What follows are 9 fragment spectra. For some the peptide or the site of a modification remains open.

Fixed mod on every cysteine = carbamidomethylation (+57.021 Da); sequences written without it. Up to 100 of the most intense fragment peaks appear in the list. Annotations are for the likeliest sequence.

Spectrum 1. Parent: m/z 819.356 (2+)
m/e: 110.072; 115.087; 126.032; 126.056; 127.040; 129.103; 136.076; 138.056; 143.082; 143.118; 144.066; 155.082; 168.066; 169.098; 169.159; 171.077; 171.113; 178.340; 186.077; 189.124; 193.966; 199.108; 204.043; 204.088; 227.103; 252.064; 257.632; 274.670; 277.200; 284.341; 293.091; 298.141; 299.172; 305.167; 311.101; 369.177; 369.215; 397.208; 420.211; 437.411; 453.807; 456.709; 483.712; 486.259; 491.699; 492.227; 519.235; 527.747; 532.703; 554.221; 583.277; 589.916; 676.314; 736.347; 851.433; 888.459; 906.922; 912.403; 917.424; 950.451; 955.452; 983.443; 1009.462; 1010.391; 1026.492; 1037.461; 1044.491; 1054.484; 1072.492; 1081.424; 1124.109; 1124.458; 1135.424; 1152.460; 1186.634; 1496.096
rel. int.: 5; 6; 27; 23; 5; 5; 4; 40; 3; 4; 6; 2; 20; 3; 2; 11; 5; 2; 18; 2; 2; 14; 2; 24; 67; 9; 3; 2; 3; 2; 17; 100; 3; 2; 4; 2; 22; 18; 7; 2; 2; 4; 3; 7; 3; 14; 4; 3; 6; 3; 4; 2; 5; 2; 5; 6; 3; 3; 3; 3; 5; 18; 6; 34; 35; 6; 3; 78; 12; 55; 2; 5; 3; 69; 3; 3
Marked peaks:
  110.07 imm(H)
  136.08 imm(Y)
  171.11 y2-H2O
  189.12 y2
  298.14 internal-APE
  369.18 internal-AAPE
  397.21 internal-PEAV
  420.21 b4-H3PO4
  456.71 b8-H3PO4 2+
  486.26 y5
  492.23 b9-H3PO4 2+
  527.75 b10-H3PO4 2+
  532.70 b9-NH3 2+
  583.28 b5-H3PO4
  676.31 b13-H3PO4 2+
  912.40 b8-H3PO4
  983.44 b9-H3PO4
  1010.39 b8
  1054.48 b10-H3PO4
  1081.42 b9
  1152.46 b10
Call: HRGS(ph)YTNNAAPEAVA (moderate); alternatively HRGSYT(ph)NNAAPEAVA (very weak)
The site of the modification is ambiguous.
Source protein: Proton-coupled folate transporter (A0A913X1A9)

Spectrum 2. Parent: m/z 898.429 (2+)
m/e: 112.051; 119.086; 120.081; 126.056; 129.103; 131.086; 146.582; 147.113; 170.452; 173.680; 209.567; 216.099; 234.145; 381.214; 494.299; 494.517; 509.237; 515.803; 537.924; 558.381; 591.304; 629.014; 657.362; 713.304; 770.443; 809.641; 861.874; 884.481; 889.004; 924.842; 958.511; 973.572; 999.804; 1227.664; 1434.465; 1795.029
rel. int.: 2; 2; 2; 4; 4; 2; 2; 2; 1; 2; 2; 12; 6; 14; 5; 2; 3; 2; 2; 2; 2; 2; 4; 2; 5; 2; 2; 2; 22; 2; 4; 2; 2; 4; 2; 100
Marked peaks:
  120.08 imm(F)
  129.10 y1-H2O
  147.11 y1
  216.10 b2
  234.15 y2
  381.21 y3
  494.30 y4
  657.36 y5
  770.44 y6
  1227.66 y11
Call: SQSS(ph)VDGVSVLYLFSK (weak); alternatively SQS(ph)SVDGVSVLYLFSK (weak)
The site of the modification is ambiguous.
Source protein: SMP-LTD domain-containing protein (A0A913Y9R9)

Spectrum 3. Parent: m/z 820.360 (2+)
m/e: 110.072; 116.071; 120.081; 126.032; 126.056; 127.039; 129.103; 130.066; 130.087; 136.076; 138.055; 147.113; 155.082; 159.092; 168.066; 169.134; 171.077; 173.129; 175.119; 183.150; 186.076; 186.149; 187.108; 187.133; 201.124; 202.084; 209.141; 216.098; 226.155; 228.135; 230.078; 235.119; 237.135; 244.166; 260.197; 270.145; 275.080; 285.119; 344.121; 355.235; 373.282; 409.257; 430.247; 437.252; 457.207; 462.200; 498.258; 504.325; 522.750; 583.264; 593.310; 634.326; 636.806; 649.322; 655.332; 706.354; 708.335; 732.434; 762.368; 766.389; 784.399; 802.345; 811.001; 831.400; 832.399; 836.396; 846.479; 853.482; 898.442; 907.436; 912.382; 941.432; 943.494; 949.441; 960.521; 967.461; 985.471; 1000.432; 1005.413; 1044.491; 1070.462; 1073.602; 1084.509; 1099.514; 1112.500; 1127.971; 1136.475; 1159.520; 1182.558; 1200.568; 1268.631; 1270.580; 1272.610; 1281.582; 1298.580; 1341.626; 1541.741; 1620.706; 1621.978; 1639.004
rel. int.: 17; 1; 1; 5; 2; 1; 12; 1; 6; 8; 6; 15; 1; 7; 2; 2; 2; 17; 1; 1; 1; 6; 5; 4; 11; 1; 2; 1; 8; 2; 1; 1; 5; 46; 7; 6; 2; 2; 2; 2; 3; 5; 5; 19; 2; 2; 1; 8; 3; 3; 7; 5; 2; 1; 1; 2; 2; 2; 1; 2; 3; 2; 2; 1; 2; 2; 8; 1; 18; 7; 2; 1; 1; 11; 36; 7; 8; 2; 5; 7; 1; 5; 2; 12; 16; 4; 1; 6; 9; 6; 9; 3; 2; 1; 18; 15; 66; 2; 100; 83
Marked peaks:
  110.07 imm(H)
  129.10 y1-H2O
  130.09 y1-NH3
  136.08 imm(Y)
  147.11 y1
  159.09 imm(W)
  173.13 a2
  201.12 b2
  226.16 y2-H2O
  244.17 y2
  270.15 b3-H3PO4
  430.25 y3
  498.26 b5-H3PO4
  522.75 y8 2+
  593.31 y4
  636.81 y10 2+
  706.35 b7-H3PO4
  708.34 y5
  836.40 y6
  907.44 y7
  949.44 b9-H3PO4
  1044.49 y8
  1112.50 b10-H3PO4
  1159.52 y9
  1272.61 y10
  1298.58 b11-H3PO4
  1341.63 y11-H3PO4
Call: SLS(ph)LDHAQDYWPK (moderate); alternatively S(ph)LSLDHAQDYWPK (very weak)
The site of the modification is ambiguous.

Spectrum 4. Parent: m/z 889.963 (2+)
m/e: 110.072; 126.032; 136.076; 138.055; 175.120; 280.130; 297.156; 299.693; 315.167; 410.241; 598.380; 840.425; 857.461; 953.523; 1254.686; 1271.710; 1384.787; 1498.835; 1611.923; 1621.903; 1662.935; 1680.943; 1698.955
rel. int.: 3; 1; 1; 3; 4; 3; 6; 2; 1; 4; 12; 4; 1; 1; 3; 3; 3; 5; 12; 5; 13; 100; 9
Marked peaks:
  175.12 y1
  297.16 b3-H3PO4
  315.17 internal-NIS
  410.24 b4-H3PO4
  598.38 y5
  857.46 y8
  953.52 y9-NH3
  1254.69 y12-NH3
  1271.71 y12
  1384.79 y13
  1498.84 y14
  1611.92 y15
Call: S(ph)LNISTIISGDGRPIR (strong)
Modified residues: phosphorylation on S1; Calculated mass: 1777.9088 Da; Bonds covered: 7 of 15; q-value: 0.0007; Source protein: Rap-GAP domain-containing protein (A0A913YEX3)

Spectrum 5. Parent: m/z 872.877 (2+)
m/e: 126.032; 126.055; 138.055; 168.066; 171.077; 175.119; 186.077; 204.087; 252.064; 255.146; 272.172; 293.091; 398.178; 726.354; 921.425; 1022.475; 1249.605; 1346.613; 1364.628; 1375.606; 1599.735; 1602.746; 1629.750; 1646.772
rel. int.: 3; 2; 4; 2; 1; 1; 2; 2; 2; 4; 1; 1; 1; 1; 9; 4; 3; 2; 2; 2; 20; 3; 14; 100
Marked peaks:
  175.12 y1
  255.15 y2-NH3
  272.17 y2
  398.18 b4-H3PO4
  726.35 b7-H3PO4
  921.43 y8
  1022.48 y9
  1249.61 y11
  1346.61 y12-H2O
  1364.63 y12
  1375.61 b13-H3PO4
Call: GS(ph)RDNLTPNYGSMPR (strong)
Modified residues: phosphorylation on S2; Calculated mass: 1743.7400 Da; Bonds covered: 6 of 14; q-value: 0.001; Source protein: PH domain-containing protein (A0A913XK91)

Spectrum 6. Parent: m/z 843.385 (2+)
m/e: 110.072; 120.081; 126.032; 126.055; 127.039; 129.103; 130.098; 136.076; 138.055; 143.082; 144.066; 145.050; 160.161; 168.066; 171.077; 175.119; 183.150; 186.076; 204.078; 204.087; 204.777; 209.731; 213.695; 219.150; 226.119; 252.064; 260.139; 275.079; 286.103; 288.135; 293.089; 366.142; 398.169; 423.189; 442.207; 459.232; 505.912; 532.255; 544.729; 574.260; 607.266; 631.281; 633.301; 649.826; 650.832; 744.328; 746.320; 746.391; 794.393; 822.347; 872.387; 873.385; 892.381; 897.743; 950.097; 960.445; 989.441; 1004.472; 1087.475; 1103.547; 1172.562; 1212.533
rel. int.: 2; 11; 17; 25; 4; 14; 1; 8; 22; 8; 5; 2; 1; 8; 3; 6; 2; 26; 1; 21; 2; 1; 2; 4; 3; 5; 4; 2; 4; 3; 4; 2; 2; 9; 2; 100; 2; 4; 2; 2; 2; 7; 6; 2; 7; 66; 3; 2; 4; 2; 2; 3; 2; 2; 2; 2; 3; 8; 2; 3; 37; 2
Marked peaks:
  175.12 y1
  260.14 a2
  288.14 b2
  532.26 y4
  633.30 y5
  650.83 y11-H3PO4 2+
  746.39 y6
  794.39 parent-H3PO4 2+
  1004.47 y8
  1103.55 y9
  1172.56 y10-H3PO4
Call: TWKS(ph)VEELTPMER (very strong)
Modified residues: phosphorylation on S4; Calculated mass: 1684.7532 Da; Bonds covered: 7 of 12; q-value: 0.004; Source protein: Uncharacterized protein (A0A913XP83)

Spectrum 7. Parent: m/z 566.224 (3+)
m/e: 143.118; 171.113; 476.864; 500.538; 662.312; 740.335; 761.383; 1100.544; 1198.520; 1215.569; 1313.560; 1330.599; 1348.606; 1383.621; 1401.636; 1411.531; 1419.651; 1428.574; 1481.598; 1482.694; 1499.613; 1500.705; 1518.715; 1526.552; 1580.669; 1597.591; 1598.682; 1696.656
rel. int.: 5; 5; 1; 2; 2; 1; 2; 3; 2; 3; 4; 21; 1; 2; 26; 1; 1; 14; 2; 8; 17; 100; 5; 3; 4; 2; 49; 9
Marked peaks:
  143.12 a2
  171.11 b2
  662.31 y6-H3PO4
  740.34 b7-H3PO4
  761.38 y7-H3PO4
  1198.52 y10-H3PO4
  1313.56 y11-H3PO4
  1411.53 y11
  1428.57 y12-H3PO4
  1499.61 y13-H3PO4
  1526.55 y12
  1597.59 y13
  1696.66 parent
Call: VADDNRS(ph)VGSHHS(ph)R (weak); alternatively VADDNRS(ph)VGS(ph)HHSR (very weak)
The site of the modification is ambiguous.
Source protein: Tight junction protein ZO-1-like (A0A913X555)

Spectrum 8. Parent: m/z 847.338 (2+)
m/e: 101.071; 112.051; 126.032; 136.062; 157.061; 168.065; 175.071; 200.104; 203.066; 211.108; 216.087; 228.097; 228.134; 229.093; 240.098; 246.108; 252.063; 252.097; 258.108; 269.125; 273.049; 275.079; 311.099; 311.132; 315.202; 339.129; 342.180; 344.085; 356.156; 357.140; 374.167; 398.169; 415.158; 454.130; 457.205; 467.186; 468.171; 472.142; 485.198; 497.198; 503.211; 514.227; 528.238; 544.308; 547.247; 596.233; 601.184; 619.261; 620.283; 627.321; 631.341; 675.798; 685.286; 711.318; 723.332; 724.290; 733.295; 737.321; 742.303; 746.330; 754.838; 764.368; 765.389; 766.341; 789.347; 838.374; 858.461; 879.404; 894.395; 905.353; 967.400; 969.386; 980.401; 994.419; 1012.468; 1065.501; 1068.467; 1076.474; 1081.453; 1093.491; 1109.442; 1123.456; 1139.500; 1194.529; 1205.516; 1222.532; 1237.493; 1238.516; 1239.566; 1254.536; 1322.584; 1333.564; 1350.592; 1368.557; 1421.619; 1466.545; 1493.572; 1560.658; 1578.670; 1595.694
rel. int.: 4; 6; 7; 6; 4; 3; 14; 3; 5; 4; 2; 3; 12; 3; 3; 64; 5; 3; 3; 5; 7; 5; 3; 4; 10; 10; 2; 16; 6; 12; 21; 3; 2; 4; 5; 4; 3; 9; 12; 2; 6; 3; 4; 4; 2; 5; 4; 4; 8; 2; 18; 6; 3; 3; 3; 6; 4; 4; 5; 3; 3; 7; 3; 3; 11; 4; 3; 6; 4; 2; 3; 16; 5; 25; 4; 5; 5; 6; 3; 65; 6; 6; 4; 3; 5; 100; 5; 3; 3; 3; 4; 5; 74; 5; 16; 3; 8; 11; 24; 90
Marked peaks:
  101.07 imm(Q)
  175.07 y2-H3PO4
  200.10 internal-QA
  211.11 b2-NH3
  228.13 b2
  229.09 internal-NN
  240.10 internal-EQ-H2O
  246.11 y3-H3PO4
  258.11 internal-EQ
  273.05 y2
  342.18 b3
  344.09 y3
  374.17 y4-H3PO4
  415.16 internal-NNDA
  454.13 y4-H2O
  457.21 b4
  467.19 internal-VHDD
  472.14 y4
  485.20 y9-H3PO4 2+
  503.21 y5-H3PO4
  528.24 b5
  547.25 b10 2+
  601.18 y5
  627.32 b6
  675.80 b12 2+
  711.32 b13 2+
  764.37 b7
  879.40 b8
  969.39 y9-H3PO4
  994.42 b9
  1065.50 a10
  1068.47 y10-H3PO4
  1076.47 b10-NH3
  1093.49 b10
  1139.50 y11-H3PO4
  1205.52 b11-NH3
  1222.53 b11
  1237.49 y11
  1254.54 y12-H3PO4
  1333.56 b12-NH3
  1350.59 b12
  1368.56 y13-H3PO4
  1421.62 b13
  1466.55 y13
Call: INNDAVHDDVEQAS(ph)S (strong)
Modified residues: phosphorylation on S14; Calculated mass: 1692.6628 Da; Bonds covered: 12 of 14; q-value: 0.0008; Source protein: Lethal giant larvae (A0A913X5M9)

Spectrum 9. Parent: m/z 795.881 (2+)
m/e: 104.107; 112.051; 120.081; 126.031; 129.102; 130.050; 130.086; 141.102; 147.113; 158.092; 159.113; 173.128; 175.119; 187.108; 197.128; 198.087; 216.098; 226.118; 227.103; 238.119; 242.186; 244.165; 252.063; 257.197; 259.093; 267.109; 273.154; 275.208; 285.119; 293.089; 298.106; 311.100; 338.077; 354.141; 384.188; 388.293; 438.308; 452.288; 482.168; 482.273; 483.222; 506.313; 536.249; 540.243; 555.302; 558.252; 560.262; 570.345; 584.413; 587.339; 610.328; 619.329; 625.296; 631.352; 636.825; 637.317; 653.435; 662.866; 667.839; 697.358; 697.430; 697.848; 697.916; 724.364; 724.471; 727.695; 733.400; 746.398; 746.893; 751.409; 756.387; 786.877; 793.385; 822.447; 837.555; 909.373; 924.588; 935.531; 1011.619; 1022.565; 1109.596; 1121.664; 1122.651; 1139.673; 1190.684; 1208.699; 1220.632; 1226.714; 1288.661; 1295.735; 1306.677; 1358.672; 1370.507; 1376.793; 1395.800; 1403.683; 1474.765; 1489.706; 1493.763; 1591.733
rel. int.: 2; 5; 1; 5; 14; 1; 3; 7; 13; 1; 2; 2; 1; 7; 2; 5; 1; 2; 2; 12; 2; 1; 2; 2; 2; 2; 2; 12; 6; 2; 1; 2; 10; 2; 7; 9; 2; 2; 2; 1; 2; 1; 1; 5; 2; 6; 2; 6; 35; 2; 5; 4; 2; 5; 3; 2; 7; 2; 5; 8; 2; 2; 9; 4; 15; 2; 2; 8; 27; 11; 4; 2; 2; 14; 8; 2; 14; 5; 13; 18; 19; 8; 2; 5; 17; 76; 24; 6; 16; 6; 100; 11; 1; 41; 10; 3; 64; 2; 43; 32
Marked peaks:
  129.10 y1-H2O
  130.09 y1-NH3
  147.11 y1
  159.11 a2
  187.11 b2
  197.13 internal-PV
  198.09 internal-QS-H2O
  216.10 internal-QS
  242.19 internal-LK
  257.20 y2-H2O
  275.21 y2
  384.19 b4-H3PO4
  388.29 y3
  438.31 internal-PVLK
  482.17 b4
  506.31 y10-H3PO4 2+
  555.30 y10 2+
  558.25 b6-H3PO4
  570.35 y11-H3PO4 2+
  584.41 y5
  610.33 y11-H2O 2+
  619.33 y11 2+
  653.44 y6-H3PO4
  697.36 y13-H3PO4 2+
  724.47 y7-H3PO4
  733.40 y6-H2O
  746.89 parent-H3PO4 2+
  751.41 y6
  786.88 parent-H2O 2+
  822.45 y7
  837.56 y8-H3PO4
  909.37 b9-H3PO4
  924.59 y9-H3PO4
  935.53 y8
  1011.62 y10-H3PO4
  1022.57 y9
  1109.60 y10
  1139.67 y11-H3PO4
  1220.63 y11-NH3
  1306.68 y12-H3PO4
Call: VSS(ph)QSSLAS(ph)PVLKK (moderate); alternatively VS(ph)SQSSLAS(ph)PVLKK (very weak)
The site of the modification is ambiguous.

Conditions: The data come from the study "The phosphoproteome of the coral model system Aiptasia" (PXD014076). The sample was sourced from Exaiptasia diaphana. Proteolysis: trypsin. Where isotope peaks gave a fragment's charge, it was converted to its singly charged m/z.